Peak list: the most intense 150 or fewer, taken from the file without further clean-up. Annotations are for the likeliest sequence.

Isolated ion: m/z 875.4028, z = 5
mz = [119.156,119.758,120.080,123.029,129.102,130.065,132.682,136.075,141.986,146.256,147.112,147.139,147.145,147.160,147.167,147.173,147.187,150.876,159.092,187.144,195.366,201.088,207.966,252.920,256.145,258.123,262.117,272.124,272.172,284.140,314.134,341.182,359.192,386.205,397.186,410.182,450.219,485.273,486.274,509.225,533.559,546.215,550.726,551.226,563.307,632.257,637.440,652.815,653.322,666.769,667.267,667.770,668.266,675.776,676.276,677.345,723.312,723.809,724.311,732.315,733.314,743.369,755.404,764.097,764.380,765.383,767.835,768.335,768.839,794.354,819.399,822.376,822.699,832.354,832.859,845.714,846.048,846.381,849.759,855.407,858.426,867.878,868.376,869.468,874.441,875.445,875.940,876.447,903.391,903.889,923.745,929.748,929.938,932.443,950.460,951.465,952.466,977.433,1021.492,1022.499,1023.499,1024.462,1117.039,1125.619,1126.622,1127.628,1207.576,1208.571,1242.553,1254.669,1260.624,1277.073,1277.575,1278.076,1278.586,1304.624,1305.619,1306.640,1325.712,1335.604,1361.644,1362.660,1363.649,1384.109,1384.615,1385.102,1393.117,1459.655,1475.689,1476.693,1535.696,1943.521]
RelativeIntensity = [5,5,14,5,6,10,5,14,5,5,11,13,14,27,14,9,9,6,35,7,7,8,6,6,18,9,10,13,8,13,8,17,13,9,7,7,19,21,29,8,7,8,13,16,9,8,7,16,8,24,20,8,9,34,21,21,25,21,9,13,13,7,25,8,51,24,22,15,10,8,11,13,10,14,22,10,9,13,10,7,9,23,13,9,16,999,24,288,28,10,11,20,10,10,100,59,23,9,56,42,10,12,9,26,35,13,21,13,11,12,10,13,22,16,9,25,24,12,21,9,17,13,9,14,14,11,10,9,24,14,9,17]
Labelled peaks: y1 +K 147.112; y4 +DTS 450.219; y5 +I 563.307; y6 +N 677.345; y7 +S 764.380; y8 +W 950.460; y9 +A 1021.492; y10 +W 1207.576; y11 +P 1304.624; y11^2+ 652.815; y12 +G 1361.644; y13 +N 1475.689; b9^2+ 550.726; b10^2+ +Y 632.257; b11^2+ +S 675.776; b12^2+ +I 732.315; b13^2+ +A 767.835; b14^2+ +E 832.354; b15^2+ +A 867.878; b16^2+ +A 903.391; b21^3+ 794.354; b23^2+ +TA 1277.073; b25^2+ +MT 1393.117; y1-18 129.102; y3-18^2+ 159.092; y8-18 932.443; b11-18^2+ 666.769; b12-18^2+ 723.312; b25-18^2+ 1384.109; a2 272.172; int(AE) 201.088; int(PW-28) 256.145; int(WA) 258.123; int(FN) 262.117; int(AEA) 272.124; int(PW) 284.140; int(TING) 386.205; imm F 120.080; imm Y 136.075; b9^2+ 13C 551.226; y11^2+ 13C 653.322; b11-18^2+ 13C 667.267; b11-18^2+ 13C2 667.770; b11-18^2+ 13C3 668.266; b11^2+ 13C 676.276; b12-18^2+ 13C 723.809; b12-18^2+ 13C2 724.311; y7 13C 765.383; b13^2+ 13C 768.335; b13^2+ 13C2 768.839; b14^2+ 13C 832.859; b15^2+ 13C 868.376; b16^2+ 13C 903.889; y8 13C 951.465; y8 13C2 952.466; y9 13C 1022.499; y9 13C2 1023.499; y10 13C 1208.571; b23^2+ 13C 1277.575; b23^2+ 13C2 1278.076; b23^2+ 13C3 1278.586; y11 13C 1305.619; b25-18^2+ 13C 1384.615; y13 13C 1476.693
Candidate peptides:
- NK(+57.02)HM(+15.99)NADTDYSIAEAAFNKGETAMTINGPWAWSNIDTSK (prob. 30%)
- NKH(+57.02)M(+15.99)NADTDYSIAEAAFNKGETAMTINGPWAWSNIDTSK (prob. 10%)
- NKHM(+15.99)NAD(+57.02)TDYSIAEAAFNKGETAMTINGPWAWSNIDTSK (prob. 10%)
- NKHM(+15.99)NADTD(+57.02)YSIAEAAFNKGETAMTINGPWAWSNIDTSK (prob. 10%)
Neutral mass: 4371.978 Da

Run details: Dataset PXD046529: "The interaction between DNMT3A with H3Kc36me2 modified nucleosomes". Organism of origin: Homo sapiens. DNMT3A1(1-427):H3Kc36me2 nucleosome complex cross-linked with EDC/sulfo-NHS, high-MW SDS-PAGE bands excised, trypsin digested, StageTip desalted; EASY-Spray 50 cm C18 nanoLC, Orbitrap Fusion Lumos, DDA, HCD, high/high acquisition. Conditions of this sample: material: recombinant DNMT3A1 (1-427) in complex with H3Kc36me2 nucleosomes; treatment: EDC/sulfo-NHS cross-linking; extract: gel bands above DNMT3A1 1-427, tryptic digest. Proteins were digested with trypsin. Instrument used: Orbitrap Fusion Lumos.